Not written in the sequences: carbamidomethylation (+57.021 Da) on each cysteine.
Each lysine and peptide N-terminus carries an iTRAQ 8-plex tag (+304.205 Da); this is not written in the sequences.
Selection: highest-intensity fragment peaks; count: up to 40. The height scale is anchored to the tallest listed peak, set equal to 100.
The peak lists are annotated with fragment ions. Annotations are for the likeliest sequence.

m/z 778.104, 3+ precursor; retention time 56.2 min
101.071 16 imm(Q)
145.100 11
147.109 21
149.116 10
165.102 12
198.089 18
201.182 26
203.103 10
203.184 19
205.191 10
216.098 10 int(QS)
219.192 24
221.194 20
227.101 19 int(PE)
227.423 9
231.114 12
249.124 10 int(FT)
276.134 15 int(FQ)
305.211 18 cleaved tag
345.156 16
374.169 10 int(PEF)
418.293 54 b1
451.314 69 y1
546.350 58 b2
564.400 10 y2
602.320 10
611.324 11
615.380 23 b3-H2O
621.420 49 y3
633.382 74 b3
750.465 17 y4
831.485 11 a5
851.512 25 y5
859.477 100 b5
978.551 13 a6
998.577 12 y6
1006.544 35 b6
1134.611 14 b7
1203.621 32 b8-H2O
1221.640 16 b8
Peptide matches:
1) LQSPEFQSLFTEGLK, probability 0.99
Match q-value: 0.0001
From protein: CCA tRNA nucleotidyltransferase 1, mitochondrial (TRNT1, A0A452DTL2)
Protein's organism: Capra hircus

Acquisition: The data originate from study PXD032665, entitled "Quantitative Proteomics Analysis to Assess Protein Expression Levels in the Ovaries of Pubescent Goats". The sample comes from Capra hircus. Sample conditions: strain: Anhui white goat; material: ovary; itraq mix: prepubertal and pubertal ovaries. The sample was digested using trypsin. Measured on Q Exactive HF.